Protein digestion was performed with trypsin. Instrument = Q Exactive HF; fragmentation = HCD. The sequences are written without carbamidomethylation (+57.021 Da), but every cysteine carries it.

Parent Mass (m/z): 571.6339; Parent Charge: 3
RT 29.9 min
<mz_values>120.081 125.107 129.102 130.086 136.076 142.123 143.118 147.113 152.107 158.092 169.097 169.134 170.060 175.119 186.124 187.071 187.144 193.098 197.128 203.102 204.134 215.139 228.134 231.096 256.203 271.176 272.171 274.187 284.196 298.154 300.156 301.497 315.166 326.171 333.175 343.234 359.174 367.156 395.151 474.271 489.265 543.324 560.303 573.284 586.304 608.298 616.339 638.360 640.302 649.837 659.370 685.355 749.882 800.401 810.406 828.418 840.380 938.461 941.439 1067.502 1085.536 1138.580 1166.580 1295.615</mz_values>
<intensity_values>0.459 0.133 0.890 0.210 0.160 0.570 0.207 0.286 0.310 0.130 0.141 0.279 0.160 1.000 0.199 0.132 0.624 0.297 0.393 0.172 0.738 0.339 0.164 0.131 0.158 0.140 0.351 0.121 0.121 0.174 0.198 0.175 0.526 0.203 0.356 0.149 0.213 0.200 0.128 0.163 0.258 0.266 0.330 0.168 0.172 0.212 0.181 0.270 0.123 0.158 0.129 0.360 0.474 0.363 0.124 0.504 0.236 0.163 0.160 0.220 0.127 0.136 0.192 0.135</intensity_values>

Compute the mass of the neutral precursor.
With 1.00728 as the proton mass, (m/z − 1.00728) × 3 = 1711.880 Da.

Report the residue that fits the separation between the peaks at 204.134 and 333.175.
Observed difference: 129.041. Matching residue: glutamate (E). Residue mass: 129.043.

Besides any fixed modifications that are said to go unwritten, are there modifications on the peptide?
Modifications to report: none.

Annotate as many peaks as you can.
147.113 (y1); 204.134 (y2); 333.175 (y3); 489.265 (y5); 560.303 (y6); 659.370 (y7); 1085.536 (y11); 649.837 (y13 2+); 685.355 (y14 2+); 749.882 (y15 2+); 800.401 (y16 2+); 215.139 (b2); 129.102 (y1-H2O); 130.086 (y1-NH3); 186.124 (y2-H2O); 315.166 (y3-H2O); 197.128 (b2-H2O); 326.171 (b3-H2O); 187.144 (a2); 228.134 (VAG internal)

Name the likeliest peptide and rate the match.
LTEAGRPVDDVAGVEGK
Probability: 0.99

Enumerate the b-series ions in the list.
b2.